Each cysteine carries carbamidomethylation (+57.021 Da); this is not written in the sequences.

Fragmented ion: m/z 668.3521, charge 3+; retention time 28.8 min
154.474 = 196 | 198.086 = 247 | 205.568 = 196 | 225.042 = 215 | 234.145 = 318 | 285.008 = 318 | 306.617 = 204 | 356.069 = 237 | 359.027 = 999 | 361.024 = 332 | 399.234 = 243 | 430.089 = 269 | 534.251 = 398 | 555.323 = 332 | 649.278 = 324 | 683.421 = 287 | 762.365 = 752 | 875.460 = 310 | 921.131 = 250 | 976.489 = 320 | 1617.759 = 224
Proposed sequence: RIEVGKENTTIIDGAGDSK, very strong, 99%
Mass error: +0.7 ppm
Intensity explained: 47%
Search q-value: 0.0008
Protein match: Chaperonin GroEL (groL, A0A2T5CXS4)
Location: 322-340
Organism: Alcaligenes xylosoxydans
Observed mass: 2002.034 Da
Order not fixed by the main ion series: R1-E3, V4-G5, E7-T9, G14-D17, S18-K19
Fragment matches:
y2	234.145
y6	534.251
y7	649.278
y8	762.365
y9	875.460
y10	976.489
b3	399.234
b5	555.323
b6	683.421

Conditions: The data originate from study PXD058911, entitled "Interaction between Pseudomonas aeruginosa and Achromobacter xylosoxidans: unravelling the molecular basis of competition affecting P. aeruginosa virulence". The study's record names Pseudomonas aeruginosa and Achromobacter xylosoxidans. The study examines how interaction with Achromobacter xylosoxidans reduces the virulence of Pseudomonas aeruginosa, using label-free proteomics. The peptides come from proteins digested with trypsin. Tandem mass spectra were obtained on Q Exactive HF.